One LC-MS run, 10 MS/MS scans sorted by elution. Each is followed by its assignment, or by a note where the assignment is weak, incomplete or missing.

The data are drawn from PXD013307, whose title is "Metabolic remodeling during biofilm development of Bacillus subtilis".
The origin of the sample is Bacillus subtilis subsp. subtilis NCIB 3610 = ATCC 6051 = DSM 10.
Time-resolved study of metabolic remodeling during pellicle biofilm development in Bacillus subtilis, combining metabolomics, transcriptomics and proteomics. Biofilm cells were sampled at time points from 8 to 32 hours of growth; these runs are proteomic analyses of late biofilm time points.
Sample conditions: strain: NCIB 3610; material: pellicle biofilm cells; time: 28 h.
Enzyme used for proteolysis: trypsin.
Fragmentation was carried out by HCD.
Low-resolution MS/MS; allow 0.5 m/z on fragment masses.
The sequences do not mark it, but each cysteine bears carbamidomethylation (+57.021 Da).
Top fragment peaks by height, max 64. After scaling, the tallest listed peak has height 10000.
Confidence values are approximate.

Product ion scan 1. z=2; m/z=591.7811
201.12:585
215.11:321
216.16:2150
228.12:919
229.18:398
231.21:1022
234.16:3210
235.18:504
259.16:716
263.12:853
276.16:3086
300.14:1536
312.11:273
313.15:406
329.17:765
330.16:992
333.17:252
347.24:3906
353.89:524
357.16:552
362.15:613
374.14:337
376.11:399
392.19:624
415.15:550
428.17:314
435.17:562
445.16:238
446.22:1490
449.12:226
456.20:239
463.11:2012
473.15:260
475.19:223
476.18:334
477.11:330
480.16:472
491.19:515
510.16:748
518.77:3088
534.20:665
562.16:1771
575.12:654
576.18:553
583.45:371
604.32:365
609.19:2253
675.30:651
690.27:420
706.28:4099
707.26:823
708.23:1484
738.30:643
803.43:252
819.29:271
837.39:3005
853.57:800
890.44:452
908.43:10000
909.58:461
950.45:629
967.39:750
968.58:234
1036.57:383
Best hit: TNNFPEFTGR - probable, 95%
Precursor mass error: +0.9 ppm
Bonds covered: 6 of 9
Observed mass: 1181.548 Da
Order not fixed by the main ion series: T1-N2, T8-R10
Ion assignments: y3 = 333.17; y4 = 480.16; y5 = 609.19; y6 = 706.28; y7 = 853.57; y8 = 967.39; b2 = 216.16; b3 = 330.16; y2-NH3 = 215.11; y4-NH3 = 463.11; y8-NH3 = 950.45; b3-H2O = 312.11; b3-NH3 = 313.15; a4 = 449.12; a6 = 675.30; y6 M+1 = 707.26; y8 M+1 = 968.58

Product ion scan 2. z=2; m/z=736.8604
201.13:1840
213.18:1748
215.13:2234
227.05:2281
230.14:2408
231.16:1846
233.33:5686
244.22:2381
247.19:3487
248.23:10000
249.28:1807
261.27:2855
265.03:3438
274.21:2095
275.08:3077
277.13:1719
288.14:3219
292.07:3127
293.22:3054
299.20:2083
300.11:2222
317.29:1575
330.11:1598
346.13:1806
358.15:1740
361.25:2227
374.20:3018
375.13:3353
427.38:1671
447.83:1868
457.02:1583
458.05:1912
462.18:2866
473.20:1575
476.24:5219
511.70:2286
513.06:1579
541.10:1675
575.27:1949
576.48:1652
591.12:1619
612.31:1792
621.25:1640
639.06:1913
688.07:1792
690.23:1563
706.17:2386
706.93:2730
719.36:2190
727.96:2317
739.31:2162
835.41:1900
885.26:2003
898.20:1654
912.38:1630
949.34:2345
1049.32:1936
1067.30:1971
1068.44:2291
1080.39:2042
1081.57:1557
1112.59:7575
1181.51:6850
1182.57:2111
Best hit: KYTMNEMVDITK - confident, 99%
Precursor mass error: +0.8 ppm
Bonds covered: 9 of 11
Observed mass: 1471.706 Da
Order not fixed by the main ion series: K1-Y2, T11-K12
Ion assignments: y2 = 248.23; y3 = 361.25; y4 = 476.24; y5 = 575.27; y6 = 706.17; y7 = 835.41; y8 = 949.34; y9 = 1080.39; y10 = 1181.51; b2 = 292.07; b7 = 898.20; b9 = 1112.59; y2-H2O = 230.14; b2-H2O = 274.21; b2-NH3 = 275.08; b3-H2O = 375.13; b5-NH3 = 621.25; p-H2O^2+ = 727.96; y9 M+1 = 1081.57; y10 M+1 = 1182.57

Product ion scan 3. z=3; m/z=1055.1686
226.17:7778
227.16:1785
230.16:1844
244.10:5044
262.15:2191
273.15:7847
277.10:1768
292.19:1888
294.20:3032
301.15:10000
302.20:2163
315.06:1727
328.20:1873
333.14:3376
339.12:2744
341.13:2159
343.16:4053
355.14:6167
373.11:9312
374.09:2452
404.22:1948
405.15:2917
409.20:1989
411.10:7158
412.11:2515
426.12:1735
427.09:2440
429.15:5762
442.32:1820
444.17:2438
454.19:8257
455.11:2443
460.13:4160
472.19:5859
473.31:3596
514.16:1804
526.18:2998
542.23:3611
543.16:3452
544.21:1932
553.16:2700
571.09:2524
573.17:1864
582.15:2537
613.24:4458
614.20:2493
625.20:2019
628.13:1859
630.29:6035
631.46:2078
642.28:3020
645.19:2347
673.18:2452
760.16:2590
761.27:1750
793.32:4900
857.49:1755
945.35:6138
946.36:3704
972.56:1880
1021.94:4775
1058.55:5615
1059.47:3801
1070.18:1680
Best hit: HYQIAFNAIPQIDKFQDNGYTFEEM[Oxidation]K - probable, 90%
Precursor mass error: +2.6 ppm
Bonds covered: 9 of 25
Observed mass: 3162.484 Da
Order not fixed by the main ion series: H1-Y2, F6-A8, P10-Q11, I12-Q16, D17-E24, M25-K26
Ion assignments: y2 = 294.20; y10^2+ = 625.20; b2 = 301.15; b3 = 429.15; b4 = 542.23; b5 = 613.24; b8 = 945.35; b9 = 1058.55; b11^2+ = 642.28; y3-H2O = 405.15; b3-H2O = 411.10; a2 = 273.15; y2-NH3 or y4^2+ = 277.10; b8 M+1 = 946.36; b9 M+1 = 1059.47

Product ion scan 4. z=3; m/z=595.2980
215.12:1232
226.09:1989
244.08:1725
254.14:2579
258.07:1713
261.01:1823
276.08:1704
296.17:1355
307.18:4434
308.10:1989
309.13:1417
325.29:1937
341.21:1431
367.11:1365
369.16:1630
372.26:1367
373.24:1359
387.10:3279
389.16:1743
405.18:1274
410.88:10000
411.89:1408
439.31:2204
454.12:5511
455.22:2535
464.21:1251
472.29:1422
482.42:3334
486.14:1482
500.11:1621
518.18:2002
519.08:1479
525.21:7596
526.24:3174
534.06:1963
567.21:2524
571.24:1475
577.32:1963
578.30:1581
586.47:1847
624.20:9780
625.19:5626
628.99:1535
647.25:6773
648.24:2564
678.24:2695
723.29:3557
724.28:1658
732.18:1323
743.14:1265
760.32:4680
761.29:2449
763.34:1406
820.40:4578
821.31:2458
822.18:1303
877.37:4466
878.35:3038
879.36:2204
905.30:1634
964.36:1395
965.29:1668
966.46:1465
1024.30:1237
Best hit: LM[Oxidation]QEEIFGPVVAFCK - confident, 99%
Precursor mass error: +2.1 ppm
Bonds covered: 11 of 14
Observed mass: 1782.872 Da
Order not fixed by the main ion series: L1-M2, A12-F13, C14-K15
Ion assignments: y2 = 307.18; y4 = 525.21; y5 = 624.20; y6 = 723.29; y7 = 820.40; y7^2+ = 410.88; y8 = 877.37; y8^2+ = 439.31; b2 = 261.01; b3 = 389.16; b4 = 518.18; b5 = 647.25; b6 = 760.32; b8 = 964.36; y3 or b7^2+ = 454.12; y4 M+1 = 526.24; b5 M+1 = 648.24; y6 M+1 = 724.28; b6 M+1 = 761.29; y7 M+1 = 821.31; y8 M+1 = 878.35

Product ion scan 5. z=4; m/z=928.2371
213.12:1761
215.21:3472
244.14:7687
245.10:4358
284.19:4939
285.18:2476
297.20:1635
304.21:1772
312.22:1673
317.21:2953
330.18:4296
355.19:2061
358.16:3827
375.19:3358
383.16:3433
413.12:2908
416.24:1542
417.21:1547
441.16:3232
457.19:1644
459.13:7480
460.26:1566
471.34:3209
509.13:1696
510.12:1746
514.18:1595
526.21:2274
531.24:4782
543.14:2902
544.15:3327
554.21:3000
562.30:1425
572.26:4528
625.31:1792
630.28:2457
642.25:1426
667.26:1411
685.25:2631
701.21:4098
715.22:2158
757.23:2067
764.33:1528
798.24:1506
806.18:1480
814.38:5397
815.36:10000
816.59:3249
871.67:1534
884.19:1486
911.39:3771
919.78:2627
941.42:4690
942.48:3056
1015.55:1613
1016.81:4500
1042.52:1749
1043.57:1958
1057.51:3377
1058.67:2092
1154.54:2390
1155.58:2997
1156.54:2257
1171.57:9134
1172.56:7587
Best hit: KCDVIVVPYNITAEEVLQLKPDGIMLSNGPGDPK - likely, 65%; or none of these - unlikely, 35%
Observed mass: 3708.919 Da
Ion assignments: y2 = 244.14; y4 = 416.24; y10 = 1015.55; y22^2+ = 1154.54; b6 = 715.22; b6^2+ = 358.16; b7 = 814.38; b8 = 911.39; y7-NH3 = 667.26; y17^2+ or y9 = 884.19

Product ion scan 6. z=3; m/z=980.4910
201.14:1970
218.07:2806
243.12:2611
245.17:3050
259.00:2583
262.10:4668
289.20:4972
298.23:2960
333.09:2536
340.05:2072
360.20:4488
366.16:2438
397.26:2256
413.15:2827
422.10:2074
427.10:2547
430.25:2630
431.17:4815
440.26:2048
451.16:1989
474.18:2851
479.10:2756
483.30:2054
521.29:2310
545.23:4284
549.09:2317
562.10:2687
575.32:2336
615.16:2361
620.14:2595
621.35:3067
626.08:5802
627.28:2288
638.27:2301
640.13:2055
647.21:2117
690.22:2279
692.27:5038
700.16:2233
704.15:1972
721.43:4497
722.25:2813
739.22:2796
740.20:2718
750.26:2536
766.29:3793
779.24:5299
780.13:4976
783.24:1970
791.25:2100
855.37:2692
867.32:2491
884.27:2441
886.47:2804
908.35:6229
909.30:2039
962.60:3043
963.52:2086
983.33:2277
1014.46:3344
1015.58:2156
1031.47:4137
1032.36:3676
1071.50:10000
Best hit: HDLLFLFQPAEEGPGGAEPMLESDVLK - probable, 90%
Precursor mass error: +3.0 ppm
Bonds covered: 10 of 26
Observed mass: 2938.451 Da
Order not fixed by the main ion series: H1-L3, P9-E12, G13-E18, P19-L21, E22-S23, D24-K27
Ion assignments: y4 = 474.18; y6 = 690.22; y9 = 1031.47; y15^2+ = 750.26; b3 = 366.16; b4 = 479.10; b5 = 626.08; b6 = 739.22; b7 = 886.47; b8 = 1014.46; y2-NH3 = 243.12; b8 M+1 = 1015.58

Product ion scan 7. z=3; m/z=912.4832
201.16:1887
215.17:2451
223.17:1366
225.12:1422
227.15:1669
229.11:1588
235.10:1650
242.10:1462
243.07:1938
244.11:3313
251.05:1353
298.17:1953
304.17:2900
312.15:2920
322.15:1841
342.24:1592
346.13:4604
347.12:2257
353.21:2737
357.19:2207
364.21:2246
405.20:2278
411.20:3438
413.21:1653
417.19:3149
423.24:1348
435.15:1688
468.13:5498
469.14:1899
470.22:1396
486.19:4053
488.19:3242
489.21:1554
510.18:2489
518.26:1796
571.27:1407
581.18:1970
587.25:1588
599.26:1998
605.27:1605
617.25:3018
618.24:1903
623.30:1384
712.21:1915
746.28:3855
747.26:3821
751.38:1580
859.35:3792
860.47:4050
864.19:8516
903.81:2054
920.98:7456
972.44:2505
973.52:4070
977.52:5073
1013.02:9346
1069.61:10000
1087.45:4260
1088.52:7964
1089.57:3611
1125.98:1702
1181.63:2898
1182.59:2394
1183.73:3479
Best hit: ELQDIIAILGMDELGEEDKLVVHR - probable, 90%
Precursor mass error: +2.4 ppm
Bonds covered: 11 of 23
Observed mass: 2734.428 Da
Order not fixed by the main ion series: E1-L2, Q3-D4, A7-L9, G10-L14, G15-D18, H23-R24
Ion assignments: y2 = 312.15; y3 = 411.20; y4 = 510.18; y5 = 623.30; y6 = 751.38; y10 = 1181.63; y15^2+ = 864.19; y18^2+ = 1013.02; y20^2+ = 1125.98; b2 = 243.07; b4 = 486.19; b5 = 599.26; y5-H2O = 605.27; b2-H2O = 225.12; b3-H2O = 353.21; b4-H2O = 468.13; b5-H2O = 581.18; a2 = 215.17; a5 = 571.27; b4-H2O M+1 = 469.14; y10 M+1 = 1182.59

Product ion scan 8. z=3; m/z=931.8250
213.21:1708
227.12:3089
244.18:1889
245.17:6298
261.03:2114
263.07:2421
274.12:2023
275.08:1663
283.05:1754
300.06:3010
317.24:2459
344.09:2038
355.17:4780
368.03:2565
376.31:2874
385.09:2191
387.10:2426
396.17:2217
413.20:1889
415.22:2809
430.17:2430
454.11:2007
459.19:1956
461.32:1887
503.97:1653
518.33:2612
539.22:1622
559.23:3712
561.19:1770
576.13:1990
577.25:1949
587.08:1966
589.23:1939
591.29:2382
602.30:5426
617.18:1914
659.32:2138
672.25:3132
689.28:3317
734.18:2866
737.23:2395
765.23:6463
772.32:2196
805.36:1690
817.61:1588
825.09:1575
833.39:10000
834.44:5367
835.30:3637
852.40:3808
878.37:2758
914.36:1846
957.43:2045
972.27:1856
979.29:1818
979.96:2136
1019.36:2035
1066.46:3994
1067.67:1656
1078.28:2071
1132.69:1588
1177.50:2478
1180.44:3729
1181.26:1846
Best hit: RVSPFFVPM[Oxidation]MIPDMATGQISIALGAK - likely, 65%; or RVSPFFVPMM[Oxidation]IPDMATGQISIALGAK - unlikely, 20%; or none of these - unlikely, 15%
Observed mass: 2792.453 Da
Ion assignments for the first candidate: y5 = 459.19; y7 = 659.32; y8 = 772.32; y10 = 957.43; y15^2+ = 737.23; y22^2+ = 1177.50; b6^2+ = 368.03; b9^2+ = 539.22; b7 or b14^2+ = 833.39

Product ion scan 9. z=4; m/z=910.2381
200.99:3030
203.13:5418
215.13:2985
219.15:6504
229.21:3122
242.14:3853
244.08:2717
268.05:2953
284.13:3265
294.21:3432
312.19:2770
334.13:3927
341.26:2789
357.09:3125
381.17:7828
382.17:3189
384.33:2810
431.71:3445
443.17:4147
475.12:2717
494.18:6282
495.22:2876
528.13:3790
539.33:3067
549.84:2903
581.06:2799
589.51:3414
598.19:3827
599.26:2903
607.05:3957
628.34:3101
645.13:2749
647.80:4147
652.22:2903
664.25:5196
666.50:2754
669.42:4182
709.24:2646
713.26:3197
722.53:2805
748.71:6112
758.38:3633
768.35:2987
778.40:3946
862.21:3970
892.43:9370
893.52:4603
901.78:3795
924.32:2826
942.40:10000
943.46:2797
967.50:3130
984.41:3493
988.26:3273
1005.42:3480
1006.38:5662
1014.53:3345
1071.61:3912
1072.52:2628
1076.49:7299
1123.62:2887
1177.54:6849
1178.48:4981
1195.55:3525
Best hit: AMLSGANILILDEPTNHLDLESITALNNGLISFK - probable, 90%
Precursor mass error: +4.4 ppm
Bonds covered: 13 of 33
Observed mass: 3636.923 Da
Order not fixed by the main ion series: A1-N7, L11-H17, L18-I23, G29-L30, F33-K34
Ion assignments: y2 = 294.21; y3 = 381.17; y4 = 494.18; y6 = 664.25; y7 = 778.40; y8 = 892.43; y9 = 1005.42; y10 = 1076.49; y11 = 1177.54; y17^2+ = 924.32; b7 = 645.13; b8 = 758.38; b10 = 984.41; y8 M+1 = 893.52; y11 M+1 = 1178.48

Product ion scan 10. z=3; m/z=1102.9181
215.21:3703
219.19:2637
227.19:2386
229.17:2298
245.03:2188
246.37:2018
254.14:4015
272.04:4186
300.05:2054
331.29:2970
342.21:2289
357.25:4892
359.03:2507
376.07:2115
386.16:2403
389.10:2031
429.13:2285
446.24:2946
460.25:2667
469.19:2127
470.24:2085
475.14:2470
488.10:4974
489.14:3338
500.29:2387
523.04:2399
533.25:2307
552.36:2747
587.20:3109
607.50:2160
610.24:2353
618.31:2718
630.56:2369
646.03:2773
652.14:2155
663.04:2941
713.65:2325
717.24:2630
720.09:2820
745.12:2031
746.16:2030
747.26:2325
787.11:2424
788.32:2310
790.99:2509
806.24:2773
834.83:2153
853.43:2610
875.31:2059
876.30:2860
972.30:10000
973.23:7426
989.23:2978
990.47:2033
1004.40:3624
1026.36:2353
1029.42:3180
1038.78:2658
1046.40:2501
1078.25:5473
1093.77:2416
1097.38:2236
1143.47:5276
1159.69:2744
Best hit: no confident match
Observed mass: 3305.732 Da